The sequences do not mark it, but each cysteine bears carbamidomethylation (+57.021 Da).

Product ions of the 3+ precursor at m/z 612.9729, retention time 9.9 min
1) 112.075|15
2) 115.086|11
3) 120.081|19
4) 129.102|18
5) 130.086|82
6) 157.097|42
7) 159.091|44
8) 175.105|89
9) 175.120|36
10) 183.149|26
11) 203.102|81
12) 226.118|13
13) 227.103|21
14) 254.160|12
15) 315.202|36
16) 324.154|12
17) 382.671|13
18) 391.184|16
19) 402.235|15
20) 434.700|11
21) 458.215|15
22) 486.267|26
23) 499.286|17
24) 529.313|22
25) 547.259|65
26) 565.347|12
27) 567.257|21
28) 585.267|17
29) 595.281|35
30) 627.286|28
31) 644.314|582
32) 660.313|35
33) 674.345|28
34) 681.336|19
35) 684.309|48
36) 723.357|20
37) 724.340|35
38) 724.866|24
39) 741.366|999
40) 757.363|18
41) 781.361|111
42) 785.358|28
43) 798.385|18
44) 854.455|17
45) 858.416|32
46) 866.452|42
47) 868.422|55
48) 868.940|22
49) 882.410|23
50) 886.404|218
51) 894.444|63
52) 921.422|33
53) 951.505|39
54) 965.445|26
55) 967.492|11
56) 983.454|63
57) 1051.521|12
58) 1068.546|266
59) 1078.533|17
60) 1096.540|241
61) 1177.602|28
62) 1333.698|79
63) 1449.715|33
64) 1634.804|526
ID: TTWDRPEPLPPGWER (99%)
Elemental formula: C84H121N23O24 | Theoretical neutral mass: 1835.8955 Da | Mass error: +0.8 ppm | Bonds covered: 13 of 14 | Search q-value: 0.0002 | Precursor neutral mass: 1835.897 Da
Interpreted peaks:
1) 112.075|15 = n/a
2) 115.086|11 = n/a
3) 120.081|19 = n/a
4) 129.102|18 = n/a
5) 130.086|82 = n/a
6) 157.097|42 = n/a
7) 159.091|44 = imm(W)
8) 175.105|89 = a2
9) 175.120|36 = y1
10) 183.149|26 = n/a
11) 203.102|81 = b2
12) 226.118|13 = n/a
13) 227.103|21 = internal PE
14) 254.160|12 = internal RP
15) 315.202|36 = n/a
16) 324.154|12 = internal PEP
17) 382.671|13 = n/a
18) 391.184|16 = n/a
19) 402.235|15 = n/a
20) 434.700|11 = b7-H2O++
21) 458.215|15 = internal WDR
22) 486.267|26 = n/a
23) 499.286|17 = n/a
24) 529.313|22 = n/a
25) 547.259|65 = y4
26) 565.347|12 = n/a
27) 567.257|21 = internal PPGWE
28) 585.267|17 = n/a
29) 595.281|35 = n/a
30) 627.286|28 = y5-NH3
31) 644.314|582 = y5
32) 660.313|35 = b5
33) 674.345|28 = b12++
34) 681.336|19 = n/a
35) 684.309|48 = n/a
36) 723.357|20 = y6-H2O
37) 724.340|35 = y6-NH3
38) 724.866|24 = y12++
39) 741.366|999 = y6
40) 757.363|18 = b6
41) 781.361|111 = n/a
42) 785.358|28 = n/a
43) 798.385|18 = n/a
44) 854.455|17 = y7
45) 858.416|32 = n/a
46) 866.452|42 = n/a
47) 868.422|55 = y14++
48) 868.940|22 = n/a
49) 882.410|23 = n/a
50) 886.404|218 = b7
51) 894.444|63 = n/a
52) 921.422|33 = n/a
53) 951.505|39 = y8
54) 965.445|26 = b8-H2O
55) 967.492|11 = n/a
56) 983.454|63 = b8
57) 1051.521|12 = n/a
58) 1068.546|266 = a9
59) 1078.533|17 = b9-H2O
60) 1096.540|241 = b9
61) 1177.602|28 = y10
62) 1333.698|79 = y11
63) 1449.715|33 = n/a
64) 1634.804|526 = y13

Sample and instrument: Conditions of this sample: material: cells. Proteins were digested with trypsin. The measurements were made on Orbitrap Fusion Lumos.